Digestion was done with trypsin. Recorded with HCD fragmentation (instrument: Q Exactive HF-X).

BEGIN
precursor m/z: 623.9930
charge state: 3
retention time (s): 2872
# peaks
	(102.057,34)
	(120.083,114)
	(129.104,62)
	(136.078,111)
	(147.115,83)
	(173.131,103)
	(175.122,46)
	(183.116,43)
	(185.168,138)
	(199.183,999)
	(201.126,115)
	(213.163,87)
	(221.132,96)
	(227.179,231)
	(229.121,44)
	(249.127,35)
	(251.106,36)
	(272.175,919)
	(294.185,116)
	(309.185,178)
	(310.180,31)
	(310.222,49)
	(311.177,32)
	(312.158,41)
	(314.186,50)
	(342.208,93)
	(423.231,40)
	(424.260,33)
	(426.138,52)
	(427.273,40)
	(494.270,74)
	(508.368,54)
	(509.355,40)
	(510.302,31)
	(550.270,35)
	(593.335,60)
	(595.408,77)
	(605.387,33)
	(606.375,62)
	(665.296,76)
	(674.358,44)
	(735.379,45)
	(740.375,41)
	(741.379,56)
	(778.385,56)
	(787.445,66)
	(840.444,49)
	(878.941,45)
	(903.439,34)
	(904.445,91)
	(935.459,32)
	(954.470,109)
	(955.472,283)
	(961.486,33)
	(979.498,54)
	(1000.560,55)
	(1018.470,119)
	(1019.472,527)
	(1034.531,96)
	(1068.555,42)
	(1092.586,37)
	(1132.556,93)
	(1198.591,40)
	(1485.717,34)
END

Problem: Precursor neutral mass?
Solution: M = (m/z − 1.00728) × 3 = 1868.957 Da.

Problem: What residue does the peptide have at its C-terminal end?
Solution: Arginine, R.

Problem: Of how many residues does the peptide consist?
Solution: Residues: 17.

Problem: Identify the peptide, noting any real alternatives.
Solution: LSEAPSHGLSIIDYDPR
Confidence in the match: 99%

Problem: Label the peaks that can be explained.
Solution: {"y1": 175.122, "y2": 272.175, "y4": 550.270, "y5": 665.296, "y6": 778.385, "y13(2+)": 735.379, "y16(2+)": 878.941, "b2": 201.126, "b10": 979.498, "b11": 1092.586, "b2-H2O": 183.116, "b3-H2O": 312.158, "b10-H2O": 961.486, "a2": 173.131, "IID internal": 342.208, "imm. E": 102.057, "imm. Y": 136.078}

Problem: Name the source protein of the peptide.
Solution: Sporulation initiation inhibitor protein Soj (CKN69_02380, A0A2R8A417, Carnobacterium divergens), residues 219 to 235.